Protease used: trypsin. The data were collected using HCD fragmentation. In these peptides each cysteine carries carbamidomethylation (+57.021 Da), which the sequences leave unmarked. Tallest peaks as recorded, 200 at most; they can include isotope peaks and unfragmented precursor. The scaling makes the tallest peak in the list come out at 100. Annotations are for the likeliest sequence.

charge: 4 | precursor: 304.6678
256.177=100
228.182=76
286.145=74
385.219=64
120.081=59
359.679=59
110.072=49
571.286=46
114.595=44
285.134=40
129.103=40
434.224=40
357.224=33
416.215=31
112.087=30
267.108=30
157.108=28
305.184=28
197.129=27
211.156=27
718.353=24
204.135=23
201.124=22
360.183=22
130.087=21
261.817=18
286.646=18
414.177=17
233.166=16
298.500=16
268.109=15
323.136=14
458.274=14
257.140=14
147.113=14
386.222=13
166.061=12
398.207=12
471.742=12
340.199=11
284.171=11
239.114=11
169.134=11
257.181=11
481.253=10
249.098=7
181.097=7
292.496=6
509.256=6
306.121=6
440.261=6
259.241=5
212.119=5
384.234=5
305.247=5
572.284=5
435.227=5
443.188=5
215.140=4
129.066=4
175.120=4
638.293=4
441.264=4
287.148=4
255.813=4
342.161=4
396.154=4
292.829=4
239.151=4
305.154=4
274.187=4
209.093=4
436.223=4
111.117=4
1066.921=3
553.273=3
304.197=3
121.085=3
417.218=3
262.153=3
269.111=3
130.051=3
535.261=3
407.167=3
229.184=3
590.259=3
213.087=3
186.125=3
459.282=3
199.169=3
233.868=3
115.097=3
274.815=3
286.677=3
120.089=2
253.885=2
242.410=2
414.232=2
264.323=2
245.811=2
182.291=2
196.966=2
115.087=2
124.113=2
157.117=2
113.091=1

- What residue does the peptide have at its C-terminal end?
  K (lysine).

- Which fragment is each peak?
  y1 +K at 147.11, y2 +G at 204.14, y4 +ET at 434.22, y5 +H at 571.29, y5^2+ at 286.15, y6 +F at 718.35, y6^2+ at 359.68, b2 +RV at 256.18, b3 +E at 385.22, y1-18 at 129.10, y1-17 at 130.09, y2-18 at 186.13, y4-18 at 416.22, y5-18 at 553.27, y8-18^2+ at 471.74, b2-17 at 239.15, b2-17^2+ at 120.08, a2 at 228.18, a3 at 357.22, int HE-28 at 239.11, int HE-18 at 249.10, int FH-28 at 257.14, int HE at 267.11, int FH at 285.13, int FHE at 414.18, Imm-H at 110.07, Imm-R-17 at 112.09, Imm-R-17 M+1 at 113.09, a2 M+1 at 229.18, b2 M+1 at 257.18, y5^2+ M+1 at 286.65, y5^2+ M+2 at 287.15, y6^2+ M+1 at 360.18, b3 M+1 at 386.22, y4-18 M+1 at 417.22, y4 M+1 at 435.23, y5 M+1 at 572.28

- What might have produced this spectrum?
  RVEIFHETGK
Confidence in the match: near certain, 99%

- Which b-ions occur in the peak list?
  b2 and b3.

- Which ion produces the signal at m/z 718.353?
  The signal at m/z 718.353 corresponds to y6, namely the last 6 residues (FHETGK), charge 1+.

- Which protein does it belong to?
  WD repeat-containing protein 76 (WDR76, Q9H967), residues 573 to 582.

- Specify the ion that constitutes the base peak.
  For m/z 256.177, the assignment is b2: the first 2 residues (RV), charge 1+.